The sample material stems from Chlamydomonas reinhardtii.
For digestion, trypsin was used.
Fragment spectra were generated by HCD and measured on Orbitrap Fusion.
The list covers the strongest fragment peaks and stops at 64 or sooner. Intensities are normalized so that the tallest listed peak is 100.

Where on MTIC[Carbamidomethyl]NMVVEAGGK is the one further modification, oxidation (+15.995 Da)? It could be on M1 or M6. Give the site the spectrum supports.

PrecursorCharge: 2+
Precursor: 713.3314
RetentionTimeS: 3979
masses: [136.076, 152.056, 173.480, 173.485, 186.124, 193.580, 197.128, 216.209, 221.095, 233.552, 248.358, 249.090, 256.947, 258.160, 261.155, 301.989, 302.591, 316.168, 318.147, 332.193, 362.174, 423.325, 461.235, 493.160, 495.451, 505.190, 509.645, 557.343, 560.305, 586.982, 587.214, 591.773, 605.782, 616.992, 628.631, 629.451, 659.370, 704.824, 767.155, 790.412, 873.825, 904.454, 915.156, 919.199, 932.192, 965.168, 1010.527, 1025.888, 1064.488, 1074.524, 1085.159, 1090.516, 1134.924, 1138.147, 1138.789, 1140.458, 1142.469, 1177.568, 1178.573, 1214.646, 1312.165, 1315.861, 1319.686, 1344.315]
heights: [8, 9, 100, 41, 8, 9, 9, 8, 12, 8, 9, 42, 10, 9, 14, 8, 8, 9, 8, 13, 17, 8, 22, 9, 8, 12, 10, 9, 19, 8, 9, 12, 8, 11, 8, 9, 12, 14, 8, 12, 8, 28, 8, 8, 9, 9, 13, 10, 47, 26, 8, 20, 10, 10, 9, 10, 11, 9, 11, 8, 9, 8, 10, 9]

The observation of b2 at 249.090, y9 at 904.454 and y10 at 1064.488 is consistent with M1 and inconsistent with M6. The modification is assigned to M1: M[Oxidation]TIC[Carbamidomethyl]NMVVEAGGK.

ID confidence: high
Explained peaks:
* 186.12 = y2-H2O
* 221.10 = a2
* 249.09 = b2
* 261.16 = y3
* 332.19 = y4
* 362.17 = b3
* 461.24 = y5
* 505.19 = int(C[Carbamidomethyl]NMV)
* 560.31 = y6
* 659.37 = y7
* 790.41 = y8
* 904.45 = y9
* 1064.49 = y10
* 1177.57 = y11
* 1178.57 = y11 isotope